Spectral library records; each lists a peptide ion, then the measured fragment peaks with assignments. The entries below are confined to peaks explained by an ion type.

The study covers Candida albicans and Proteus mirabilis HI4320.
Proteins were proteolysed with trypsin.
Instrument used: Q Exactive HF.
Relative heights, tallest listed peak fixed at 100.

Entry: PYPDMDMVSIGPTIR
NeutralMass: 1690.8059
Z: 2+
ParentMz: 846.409
mz_values: [127.087,136.076,155.082,175.119,185.092,213.087,233.129,261.125,344.127,362.101,459.154,486.303,526.302,543.327,590.197,656.410,743.444,842.512,973.550,1088.571,1219.624,1334.647,1431.694,1432.698]
intensity_values: [7,34,13,23,25,48,100,24,14,7,49,8,12,34,15,16,57,33,34,22,18,14,29,31]
annotation: ["GP-CO internal","immonium Y","GP internal","y1+","PD-CO internal","PD internal","a2+","b2+","PDM internal","DMD internal","PDMD internal","y4+","y5-NH3+","y5+","PDMDM internal","y6+","y7+","y8+","y9+","y10+","y11+","y12+","y13+","y13+ 13C"]
Confidence in the match: 99%